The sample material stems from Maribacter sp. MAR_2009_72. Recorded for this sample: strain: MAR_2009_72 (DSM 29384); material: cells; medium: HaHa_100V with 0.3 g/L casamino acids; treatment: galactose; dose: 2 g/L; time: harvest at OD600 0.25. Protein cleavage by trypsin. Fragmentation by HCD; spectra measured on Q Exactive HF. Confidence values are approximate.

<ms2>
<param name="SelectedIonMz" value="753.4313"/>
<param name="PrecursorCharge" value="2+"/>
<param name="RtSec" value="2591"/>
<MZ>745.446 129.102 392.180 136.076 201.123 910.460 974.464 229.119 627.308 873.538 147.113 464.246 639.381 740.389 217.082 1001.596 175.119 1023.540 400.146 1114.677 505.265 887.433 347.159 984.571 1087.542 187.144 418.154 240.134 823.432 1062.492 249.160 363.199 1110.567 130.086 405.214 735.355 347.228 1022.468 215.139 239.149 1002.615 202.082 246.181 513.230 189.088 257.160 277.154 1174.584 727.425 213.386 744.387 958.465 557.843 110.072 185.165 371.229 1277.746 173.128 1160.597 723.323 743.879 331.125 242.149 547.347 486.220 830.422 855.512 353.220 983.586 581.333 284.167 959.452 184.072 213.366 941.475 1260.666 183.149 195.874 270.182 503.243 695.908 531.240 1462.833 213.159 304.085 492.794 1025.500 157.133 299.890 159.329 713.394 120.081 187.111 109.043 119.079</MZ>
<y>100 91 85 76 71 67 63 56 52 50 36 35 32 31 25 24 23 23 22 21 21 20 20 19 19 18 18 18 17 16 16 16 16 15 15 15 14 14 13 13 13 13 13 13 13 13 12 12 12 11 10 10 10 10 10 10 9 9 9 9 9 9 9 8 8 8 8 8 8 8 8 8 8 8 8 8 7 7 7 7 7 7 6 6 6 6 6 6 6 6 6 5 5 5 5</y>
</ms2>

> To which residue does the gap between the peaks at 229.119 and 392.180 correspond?
Taking the difference yields 163.061, in agreement with tyrosine (Y), residue mass 163.063.

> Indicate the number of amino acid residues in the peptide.
13 residues.

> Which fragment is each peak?
147.113: y1 +K
246.181: y2 +V
347.228: y3 +T
547.347: y5 +SL
745.446: y7 +PT
873.538: y8 +K
1001.596: y9 +Q
1114.677: y10 +L
557.843: y10^2+
1277.746: y11 +Y
639.381: y11^2+
229.119: b2 +DI
392.180: b3 +Y
505.265: b4 +L
1260.666: b11
129.102: y1-H2O
130.086: y1-NH3
727.425: y7-H2O
983.586: y9-H2O
984.571: y9-NH3
492.794: y9-NH3^2+
744.387: b6-NH3
201.123: a2
405.214: internal-YLQ
136.076: Imm-Y

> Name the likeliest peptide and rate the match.
DIYLQKPTSLTVK, probability 99%

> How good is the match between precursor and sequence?
Theoretical m/z 753.4323; mass error -1.4 ppm.

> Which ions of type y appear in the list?
y1, y2, y3, y5, y7, y8, y9, y10 and y11.

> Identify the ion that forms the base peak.
At m/z 745.446 the ion is y7, which denotes the last 7 residues (PTSLTVK), charge 1+.

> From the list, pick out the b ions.
b2, b3, b4 and b11.